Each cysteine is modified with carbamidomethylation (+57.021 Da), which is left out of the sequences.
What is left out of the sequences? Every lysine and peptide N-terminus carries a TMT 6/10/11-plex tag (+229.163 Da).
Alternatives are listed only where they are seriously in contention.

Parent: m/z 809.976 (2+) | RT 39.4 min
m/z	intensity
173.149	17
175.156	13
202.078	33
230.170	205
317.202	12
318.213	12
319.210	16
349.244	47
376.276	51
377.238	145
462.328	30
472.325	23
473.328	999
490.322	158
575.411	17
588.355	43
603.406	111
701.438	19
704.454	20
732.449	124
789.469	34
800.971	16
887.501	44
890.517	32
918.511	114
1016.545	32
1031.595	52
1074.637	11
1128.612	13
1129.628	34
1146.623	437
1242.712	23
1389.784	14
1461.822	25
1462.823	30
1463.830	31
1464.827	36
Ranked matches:
1. FLLEGEIDPK - 0.99
Molecular formula: C70[13C]8H125N13[15N]2O21
Theoretical neutral mass: 1617.9384 Da
Cleavages seen: 9 of 9
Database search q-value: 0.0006
Measured neutral mass: 1617.937 Da
Ions assigned: 230.170 cleaved tag, 349.244 a_1+, 376.276 y_1+, 377.238 b_1+, 462.328 a_2+, 473.328 y_2+, 490.322 b_2+, 575.411 a_3+, 588.355 y_3+, 603.406 b_3+, 701.438 y_4+, 704.454 a_4+, 732.449 b_4+, 789.469 b_5+, 800.971 parent-H2O++, 887.501 y_6+, 890.517 a_6+, 918.511 b_6+, 1016.545 y_7+, 1031.595 b_7+, 1128.612 b_8-H2O+, 1129.628 y_8+, 1146.623 b_8+, 1242.712 y_9+

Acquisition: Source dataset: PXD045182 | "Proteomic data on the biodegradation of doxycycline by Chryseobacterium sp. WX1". The sample was taken from Chryseobacterium sp. P567. Experimental condition: strain: WX1; material: cells; time: 24 h; medium: doxycycline degradation medium. The digesting enzyme was trypsin. Measured on Orbitrap Exploris 480 (HCD).